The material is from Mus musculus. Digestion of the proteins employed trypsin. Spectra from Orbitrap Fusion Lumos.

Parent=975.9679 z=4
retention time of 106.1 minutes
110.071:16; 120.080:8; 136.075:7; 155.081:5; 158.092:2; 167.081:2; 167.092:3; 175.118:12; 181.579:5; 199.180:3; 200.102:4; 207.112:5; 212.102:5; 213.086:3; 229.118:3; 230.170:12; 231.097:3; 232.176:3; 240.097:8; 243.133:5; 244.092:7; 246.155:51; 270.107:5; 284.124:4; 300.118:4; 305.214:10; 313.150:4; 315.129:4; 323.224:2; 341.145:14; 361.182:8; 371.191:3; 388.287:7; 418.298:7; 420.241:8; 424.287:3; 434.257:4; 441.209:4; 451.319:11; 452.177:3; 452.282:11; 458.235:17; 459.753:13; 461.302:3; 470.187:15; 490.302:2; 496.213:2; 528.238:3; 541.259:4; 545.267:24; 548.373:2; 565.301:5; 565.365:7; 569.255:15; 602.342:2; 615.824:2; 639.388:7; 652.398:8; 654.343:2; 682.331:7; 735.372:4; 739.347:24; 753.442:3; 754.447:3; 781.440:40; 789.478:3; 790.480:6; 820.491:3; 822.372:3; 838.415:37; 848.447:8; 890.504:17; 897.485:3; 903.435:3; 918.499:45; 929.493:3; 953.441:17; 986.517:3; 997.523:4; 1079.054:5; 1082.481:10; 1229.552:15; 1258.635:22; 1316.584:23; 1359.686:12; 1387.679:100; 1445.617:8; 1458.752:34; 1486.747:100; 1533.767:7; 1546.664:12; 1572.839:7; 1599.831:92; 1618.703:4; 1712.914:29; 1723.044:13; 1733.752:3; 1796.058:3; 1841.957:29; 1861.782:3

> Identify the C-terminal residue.
Arginine, written R.

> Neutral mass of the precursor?
3899.842 Da, the result of (m/z minus 1.00728) times 4.

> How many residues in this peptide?
The peptide is 34 residues long.

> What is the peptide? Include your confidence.
[TMTpro]-FLSEHPGGEEVLLEQAGADATESFEDVGHSPDAR (very strong)

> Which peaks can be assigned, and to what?
1387.679,b10
1486.747,b11
1599.831,b12
246.155,y2
918.499,b5
781.440,b4
838.415,y8
1458.752,a11
1712.914,b13
1841.957,b14
545.267,y5
739.347,y7
1316.584,y12
1258.635,b9
890.504,a5
953.441,y9
458.235,y4
110.071,imm. H
1229.552,y11
470.187,int. PGGEE
569.255,int. PGGEEV
341.145,int. PGGE
459.753,b5++
1359.686,a10
1546.664,y14
175.118,y1
452.282,b1
1082.481,y10
305.214,tag ion
361.182,y3
120.080,imm. F
652.398,b3
1445.617,y13
682.331,y6
244.092,int. GGE
565.365,b2
155.081,int. PG
565.301,b8++
243.133,int. LE
212.102,int. PGG
300.118,int. SPD
315.129,int. AGAD
284.124,int. PDA
441.209,y4-NH3
200.102,int. QA
229.118,int. EV
231.097,int. TE
371.191,int. LEQ
424.287,a1
528.238,y5-NH3
753.442,a4
213.086,int. PD
158.092,y1-NH3

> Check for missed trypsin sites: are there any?
The peptide contains none.

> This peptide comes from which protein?
Cytochrome b5 type B (Cyb5b, Q9CQX2), residues 51 to 84.

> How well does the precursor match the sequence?
Calculation gives m/z 975.9675, hence an error of +0.4 ppm.

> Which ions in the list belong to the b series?
b1, b2, b3, b4, b5, b8, b9, b10, b11, b12, b13 and b14.